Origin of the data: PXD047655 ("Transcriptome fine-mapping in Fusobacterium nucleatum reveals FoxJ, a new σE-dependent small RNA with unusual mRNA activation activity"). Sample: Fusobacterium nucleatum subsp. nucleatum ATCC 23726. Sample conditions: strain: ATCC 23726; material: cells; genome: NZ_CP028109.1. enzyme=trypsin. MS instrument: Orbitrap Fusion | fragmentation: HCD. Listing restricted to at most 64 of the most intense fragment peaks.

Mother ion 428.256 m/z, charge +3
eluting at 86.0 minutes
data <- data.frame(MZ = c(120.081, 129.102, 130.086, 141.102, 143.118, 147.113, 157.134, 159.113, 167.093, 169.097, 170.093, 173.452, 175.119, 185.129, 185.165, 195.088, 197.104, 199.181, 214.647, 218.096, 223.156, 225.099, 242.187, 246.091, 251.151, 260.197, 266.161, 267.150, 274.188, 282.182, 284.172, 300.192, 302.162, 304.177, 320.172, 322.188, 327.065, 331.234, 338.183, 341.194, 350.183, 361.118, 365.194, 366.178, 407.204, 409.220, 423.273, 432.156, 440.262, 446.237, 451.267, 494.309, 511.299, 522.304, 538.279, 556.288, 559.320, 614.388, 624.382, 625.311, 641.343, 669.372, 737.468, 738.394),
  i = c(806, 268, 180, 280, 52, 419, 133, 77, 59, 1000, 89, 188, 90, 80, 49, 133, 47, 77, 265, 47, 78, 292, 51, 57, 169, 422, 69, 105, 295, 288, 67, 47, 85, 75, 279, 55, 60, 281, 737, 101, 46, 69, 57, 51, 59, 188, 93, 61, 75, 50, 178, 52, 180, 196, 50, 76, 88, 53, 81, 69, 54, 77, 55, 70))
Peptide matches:
- ISHLAFSVPAIK (prob. 0.99)
Mods: none | Formula: C61H99N15O15 | Share of listed intensity explained: 50% | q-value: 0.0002 | Species: Fusobacterium nucleatum
Fragment matches:
147.113: y1
260.197: y2
331.234: y3
214.647: y4(2+)
614.388: y6
338.183: b3
451.267: b4
522.304: b5
669.372: b6
129.102: y1-H2O
130.086: y1-NH3
242.187: y2-H2O
320.172: b3-H2O
738.394: b7-H2O
423.273: a4
494.309: a5
282.182: internal-PAI
322.188: internal-HLA
409.220: internal-SHLA
120.081: F immonium
Looks chimeric with: NMDAIIIAVGHK (3+, m/z 427.90): b2 246.091, y2 284.172, y3 341.194, b3 361.118, b4 432.156, y4 440.262, y5 511.299, y6 624.382, y7 737.468